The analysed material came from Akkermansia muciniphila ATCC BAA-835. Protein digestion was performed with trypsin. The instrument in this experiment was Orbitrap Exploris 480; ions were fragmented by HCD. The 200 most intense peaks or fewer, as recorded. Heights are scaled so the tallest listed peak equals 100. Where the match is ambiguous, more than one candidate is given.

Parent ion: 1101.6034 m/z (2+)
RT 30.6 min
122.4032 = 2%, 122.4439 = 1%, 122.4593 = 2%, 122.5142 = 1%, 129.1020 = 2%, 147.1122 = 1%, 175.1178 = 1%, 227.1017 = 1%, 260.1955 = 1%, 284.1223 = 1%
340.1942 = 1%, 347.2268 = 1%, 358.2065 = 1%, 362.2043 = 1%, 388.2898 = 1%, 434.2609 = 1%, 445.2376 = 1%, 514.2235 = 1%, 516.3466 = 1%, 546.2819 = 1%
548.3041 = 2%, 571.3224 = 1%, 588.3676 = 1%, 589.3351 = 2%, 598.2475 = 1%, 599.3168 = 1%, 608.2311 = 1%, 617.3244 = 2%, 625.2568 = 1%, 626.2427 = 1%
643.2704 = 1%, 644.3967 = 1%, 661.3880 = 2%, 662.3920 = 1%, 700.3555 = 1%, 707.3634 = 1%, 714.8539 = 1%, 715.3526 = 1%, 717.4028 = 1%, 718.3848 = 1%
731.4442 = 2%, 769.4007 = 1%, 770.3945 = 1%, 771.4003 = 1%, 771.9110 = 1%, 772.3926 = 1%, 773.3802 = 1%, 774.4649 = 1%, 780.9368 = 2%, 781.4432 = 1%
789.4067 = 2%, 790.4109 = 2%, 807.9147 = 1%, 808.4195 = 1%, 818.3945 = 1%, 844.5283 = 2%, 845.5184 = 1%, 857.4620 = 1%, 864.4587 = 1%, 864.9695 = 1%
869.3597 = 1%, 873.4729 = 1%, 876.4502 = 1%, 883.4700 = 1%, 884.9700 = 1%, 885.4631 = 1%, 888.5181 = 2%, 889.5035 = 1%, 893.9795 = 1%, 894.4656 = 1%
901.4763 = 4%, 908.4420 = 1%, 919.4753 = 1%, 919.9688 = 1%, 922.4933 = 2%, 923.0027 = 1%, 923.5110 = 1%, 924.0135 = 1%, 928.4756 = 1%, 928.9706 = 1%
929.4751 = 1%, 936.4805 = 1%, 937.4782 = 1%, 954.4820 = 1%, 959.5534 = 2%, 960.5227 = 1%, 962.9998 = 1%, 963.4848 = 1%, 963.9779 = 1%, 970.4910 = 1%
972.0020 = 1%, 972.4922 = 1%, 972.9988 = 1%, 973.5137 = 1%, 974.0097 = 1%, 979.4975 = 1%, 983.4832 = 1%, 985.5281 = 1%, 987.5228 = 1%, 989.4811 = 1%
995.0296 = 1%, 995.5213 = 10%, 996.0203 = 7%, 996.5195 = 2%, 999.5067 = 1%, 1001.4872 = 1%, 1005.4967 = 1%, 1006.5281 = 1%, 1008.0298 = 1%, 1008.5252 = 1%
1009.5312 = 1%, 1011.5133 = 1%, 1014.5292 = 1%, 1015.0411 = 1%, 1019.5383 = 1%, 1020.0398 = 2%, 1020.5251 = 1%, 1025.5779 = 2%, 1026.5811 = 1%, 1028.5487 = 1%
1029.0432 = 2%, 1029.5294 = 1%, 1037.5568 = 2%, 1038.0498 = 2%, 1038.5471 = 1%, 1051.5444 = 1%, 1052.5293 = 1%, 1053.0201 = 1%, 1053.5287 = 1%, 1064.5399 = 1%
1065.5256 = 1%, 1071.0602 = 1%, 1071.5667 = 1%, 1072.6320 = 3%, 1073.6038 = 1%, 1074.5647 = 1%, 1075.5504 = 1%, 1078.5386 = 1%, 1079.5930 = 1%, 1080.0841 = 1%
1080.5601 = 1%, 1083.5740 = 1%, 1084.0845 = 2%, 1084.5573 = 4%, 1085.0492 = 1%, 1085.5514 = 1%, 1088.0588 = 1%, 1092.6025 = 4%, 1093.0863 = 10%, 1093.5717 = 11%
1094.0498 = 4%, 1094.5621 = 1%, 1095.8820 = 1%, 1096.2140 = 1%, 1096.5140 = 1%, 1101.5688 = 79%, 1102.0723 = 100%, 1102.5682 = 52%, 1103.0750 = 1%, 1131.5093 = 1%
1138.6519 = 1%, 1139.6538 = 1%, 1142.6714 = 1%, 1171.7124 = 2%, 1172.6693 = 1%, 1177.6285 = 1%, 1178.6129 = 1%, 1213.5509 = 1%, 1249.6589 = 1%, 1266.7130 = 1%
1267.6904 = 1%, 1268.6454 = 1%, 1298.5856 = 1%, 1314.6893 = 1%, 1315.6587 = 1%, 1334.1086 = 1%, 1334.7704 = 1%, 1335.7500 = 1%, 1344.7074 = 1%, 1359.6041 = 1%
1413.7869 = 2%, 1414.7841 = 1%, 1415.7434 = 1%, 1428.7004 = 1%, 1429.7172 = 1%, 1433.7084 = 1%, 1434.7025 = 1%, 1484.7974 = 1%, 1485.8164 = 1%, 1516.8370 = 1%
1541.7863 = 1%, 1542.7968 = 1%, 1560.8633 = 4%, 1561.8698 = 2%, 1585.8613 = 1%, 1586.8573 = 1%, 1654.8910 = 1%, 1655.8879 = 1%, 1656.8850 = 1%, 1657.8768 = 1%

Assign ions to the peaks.
147.1122 y1 +K | 260.1955 y2 +L | 347.2268 y3 +S | 434.2609 y4 +S | 548.3041 y5 +N | 661.3880 y6 +L | 774.4649 y7 +I | 888.5181 y8 +N | 1025.5779 y9 +H | 1138.6519 y10 +L | 1266.7130 y11 +Q | 1413.7869 y12 +F | 1484.7974 y13 +A | 1585.8613 y14 +T | 1656.8850 y15 +A | 973.5137 y18²⁺ +TST | 1037.5568 y20²⁺ +GA | 358.2065 b4 | 445.2376 b5 +S | 546.2819 b6 +T | 617.3244 b7 +A | 718.3848 b8 +T | 789.4067 b9 +A | 936.4805 b10 +F | 1064.5399 b11 +Q | 1177.6285 b12 +L | 1314.6893 b13 +H | 1428.7004 b14 +N | 714.8539 b14²⁺ | 1541.7863 b15 +I | 771.4003 b15²⁺ | 1654.8910 b16 +L | 884.9700 b17²⁺ +N | 928.4756 b18²⁺ +S | 972.0020 b19²⁺ +S | 1028.5487 b20²⁺ +L | 129.1020 y1-H2O | 1029.0432 y20-NH3²⁺ | 340.1942 b4-H2O | 599.3168 b7-H2O | 700.3555 b8-H2O | 772.3926 b9-NH3 | 876.4502 b17-NH3²⁺ | 919.4753 b18-H2O²⁺ | 962.9998 b19-H2O²⁺ | 963.4848 b19-NH3²⁺ | 1019.5383 b20-H2O²⁺ | 1020.0398 b20-NH3²⁺ | 1092.6025 precursor-H2O²⁺ | 1093.0863 precursor-NH3²⁺ | 662.3920 y6 M+1 | 715.3526 b14²⁺ M+1 | 919.9688 b18-H2O²⁺ M+1 | 928.9706 b18²⁺ M+1 | 929.4751 b18²⁺ M+2 | 937.4782 b10 M+1 | 963.9779 b19-NH3²⁺ M+1 | 974.0097 y18²⁺ M+1 | 1026.5811 y9 M+1 | 1038.0498 y20²⁺ M+1 | 1038.5471 y20²⁺ M+2 | 1139.6538 y10 M+1 | 1414.7841 y12 M+1 | 1542.7968 b15 M+1 | 1586.8573 y14 M+1 | 1655.8879 b16 M+1 | 1657.8768 y15 M+1

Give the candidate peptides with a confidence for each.
KGATSTATAFQLHNILNSSLK, 0.99

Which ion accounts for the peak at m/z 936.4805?
The peak at m/z 936.4805 belongs to b10, i.e. the first 10 residues (KGATSTATAF), charge 1+.